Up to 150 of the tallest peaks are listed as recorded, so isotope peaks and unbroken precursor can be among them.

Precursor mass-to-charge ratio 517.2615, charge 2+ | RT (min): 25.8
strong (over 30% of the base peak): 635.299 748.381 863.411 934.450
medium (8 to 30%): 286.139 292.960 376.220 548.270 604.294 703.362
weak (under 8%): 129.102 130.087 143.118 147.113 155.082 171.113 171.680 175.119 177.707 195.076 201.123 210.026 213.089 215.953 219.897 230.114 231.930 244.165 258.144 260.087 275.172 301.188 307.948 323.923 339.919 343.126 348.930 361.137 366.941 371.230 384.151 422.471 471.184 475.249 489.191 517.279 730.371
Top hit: VADISGDTQK 0.99
Modifications: none | Error: -0.3 ppm | Matched intensity: 83% | Backbone bonds with an ion: 8 of 9 | Organism: Homo sapiens | Observed mass: 1032.508 Da
Peak labels: 147.113: y1, 275.172: y2, 376.220: y3, 548.270: y5, 635.299: y6, 748.381: y7, 863.411: y8, 934.450: y9, 171.113: b2, 286.139: b3, 129.102: y1-18, 130.087: y1-17, 730.371: y7-18, 143.118: a2, 258.144: a3, 201.123: internal IS, 230.114: internal TQ, 260.087: internal SGD, 361.137: internal SGDT

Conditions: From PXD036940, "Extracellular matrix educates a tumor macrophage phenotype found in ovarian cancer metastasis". The sample originates from Homo sapiens. Sample details: clinical group: ovarian cancer metastasis; extract: ECM enrichment, urea solubilization, trypsin digest. Protease: trypsin. Data acquired on Q Exactive.